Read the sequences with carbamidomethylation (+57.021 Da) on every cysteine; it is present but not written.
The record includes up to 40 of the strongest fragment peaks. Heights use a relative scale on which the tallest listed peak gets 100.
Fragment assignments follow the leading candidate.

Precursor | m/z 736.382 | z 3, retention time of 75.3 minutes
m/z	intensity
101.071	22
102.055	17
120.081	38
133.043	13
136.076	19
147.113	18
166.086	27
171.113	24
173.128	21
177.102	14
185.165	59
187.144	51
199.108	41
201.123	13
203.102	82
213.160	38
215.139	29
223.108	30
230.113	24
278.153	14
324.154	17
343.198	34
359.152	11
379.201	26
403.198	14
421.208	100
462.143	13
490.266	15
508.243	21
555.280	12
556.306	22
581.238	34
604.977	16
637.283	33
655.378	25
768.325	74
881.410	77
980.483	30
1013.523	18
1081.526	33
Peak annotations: 147.11 (y1); 278.15 (y2); 379.20 (y3); 508.24 (y4); 637.28 (y5); 768.33 (y6); 881.41 (y7); 980.48 (y8); 1081.53 (y9); 213.16 (b2); 556.31 (b5); 655.38 (b6); 1013.52 (b9); 185.17 (a2); 173.13 (int(VT-CO)); 187.14 (int(LT-CO)); 201.12 (int(VT)); 215.14 (int(LT)); 230.11 (int(TQ)); 101.07 (imm. Q); 102.06 (imm. E)
Best candidate: VLNTQVTQELTVLMEETMK 99%
Cleavages seen: 13 of 18 | Protein's organism: Felis catus | Neutral mass: 2206.124 Da | Cleavage: one end was not made by the enzyme | Residues whose order the peaks leave open: V1-L2, N3-Q5, T7-E9

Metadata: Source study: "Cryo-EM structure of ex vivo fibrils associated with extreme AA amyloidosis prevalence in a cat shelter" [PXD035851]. The biological source of the sample is Felis catus. AA amyloid fibrils were extracted post-mortem from the kidney of a domestic short hair cat that died of renal failure in a shelter with high AA amyloidosis prevalence. The fibril extract was analysed by cryo-EM for structure and by LC-MS/MS to identify the fibril protein (serum amyloid A). There is a single proteomics run and no comparison groups. Kidney amyloid fibrils extracted by collagenase digestion, Tris-EDTA homogenisation and water extraction; urea/DTT solubilised, alkylated, trypsin digested, C18 cleanup; nanoLC C18 70 min gradient, Q Exactive positive mode, top-10 HCD DDA. Experimental condition: strain: domestic short hair; material: kidney; health: AA amyloidosis with renal failure; setting: animal shelter. enzyme=trypsin. The peptide ions were fragmented by HCD; the mass spectrometer was Q Exactive.